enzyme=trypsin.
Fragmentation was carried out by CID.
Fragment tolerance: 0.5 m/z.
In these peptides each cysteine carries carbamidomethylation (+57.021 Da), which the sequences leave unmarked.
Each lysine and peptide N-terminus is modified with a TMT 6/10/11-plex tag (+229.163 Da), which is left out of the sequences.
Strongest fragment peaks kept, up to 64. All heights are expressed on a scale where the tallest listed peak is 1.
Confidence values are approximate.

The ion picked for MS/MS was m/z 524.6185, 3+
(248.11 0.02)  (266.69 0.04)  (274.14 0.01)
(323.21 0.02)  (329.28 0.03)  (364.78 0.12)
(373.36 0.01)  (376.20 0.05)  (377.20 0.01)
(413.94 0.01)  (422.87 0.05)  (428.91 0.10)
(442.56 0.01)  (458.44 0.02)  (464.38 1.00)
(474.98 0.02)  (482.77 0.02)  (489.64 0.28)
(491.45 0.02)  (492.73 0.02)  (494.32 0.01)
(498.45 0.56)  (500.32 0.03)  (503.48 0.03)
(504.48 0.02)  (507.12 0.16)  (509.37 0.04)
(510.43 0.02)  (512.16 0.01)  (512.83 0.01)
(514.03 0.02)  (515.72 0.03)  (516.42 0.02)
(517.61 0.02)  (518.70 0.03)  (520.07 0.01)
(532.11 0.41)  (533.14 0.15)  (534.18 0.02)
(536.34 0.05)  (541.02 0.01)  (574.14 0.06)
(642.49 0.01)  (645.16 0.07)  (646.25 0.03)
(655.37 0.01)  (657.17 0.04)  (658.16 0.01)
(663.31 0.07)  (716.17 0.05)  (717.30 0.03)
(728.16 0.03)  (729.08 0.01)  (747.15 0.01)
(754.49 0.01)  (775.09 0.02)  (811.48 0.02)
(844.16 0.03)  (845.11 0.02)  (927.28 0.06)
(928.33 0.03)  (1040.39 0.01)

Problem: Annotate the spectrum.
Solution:
  532.11 y4
  645.16 y5 +I
  716.17 y6 +A
  844.16 y7 +Q
  657.17 b4
  728.16 b5 +A
  364.78 b5++
  428.91 b6++ +Q
  927.28 b7 +A
  464.38 b7++
  533.14 y4 iso1
  646.25 y5 iso1
  658.16 b4 iso1
  717.30 y6 iso1
  729.08 b5 iso1
  845.11 y7 iso1
  928.33 b7 iso1

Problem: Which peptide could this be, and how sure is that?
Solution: VEQAAQAIPMER
ID confidence: 99%

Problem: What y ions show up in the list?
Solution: y4, y5, y6 and y7.